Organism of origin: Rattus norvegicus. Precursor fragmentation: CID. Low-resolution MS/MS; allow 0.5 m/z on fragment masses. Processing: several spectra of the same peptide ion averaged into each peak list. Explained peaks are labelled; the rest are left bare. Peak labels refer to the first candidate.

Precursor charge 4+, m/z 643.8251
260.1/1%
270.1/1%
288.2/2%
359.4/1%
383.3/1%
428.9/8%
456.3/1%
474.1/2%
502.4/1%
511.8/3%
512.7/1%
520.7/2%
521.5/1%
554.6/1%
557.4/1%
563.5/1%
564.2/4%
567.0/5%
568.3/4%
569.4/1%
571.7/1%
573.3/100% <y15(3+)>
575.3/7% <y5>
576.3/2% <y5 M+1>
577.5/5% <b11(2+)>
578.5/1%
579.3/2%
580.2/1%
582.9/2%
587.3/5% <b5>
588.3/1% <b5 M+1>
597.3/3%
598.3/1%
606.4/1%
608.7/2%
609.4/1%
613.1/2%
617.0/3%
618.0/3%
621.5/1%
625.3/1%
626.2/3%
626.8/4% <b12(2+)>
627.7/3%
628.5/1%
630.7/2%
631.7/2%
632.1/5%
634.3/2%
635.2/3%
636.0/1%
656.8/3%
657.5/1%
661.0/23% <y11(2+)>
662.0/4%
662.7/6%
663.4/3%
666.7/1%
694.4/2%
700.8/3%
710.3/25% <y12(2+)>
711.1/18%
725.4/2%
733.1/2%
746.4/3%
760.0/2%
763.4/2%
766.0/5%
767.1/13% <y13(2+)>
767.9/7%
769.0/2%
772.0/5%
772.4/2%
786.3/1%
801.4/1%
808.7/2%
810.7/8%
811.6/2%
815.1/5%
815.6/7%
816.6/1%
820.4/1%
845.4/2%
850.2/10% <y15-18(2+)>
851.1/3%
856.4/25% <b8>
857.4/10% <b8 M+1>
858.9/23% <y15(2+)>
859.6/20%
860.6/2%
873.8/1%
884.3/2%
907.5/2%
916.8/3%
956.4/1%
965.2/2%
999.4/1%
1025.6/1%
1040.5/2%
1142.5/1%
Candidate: MKVDLGPDPSLVYRPDVDPEMAK - 99%
PTMs: none | Formula: C113H182N28O36S2 | Stretches of unproven order: M1-L5, G6-D8, P9-S10, Y13-D18, P19-K23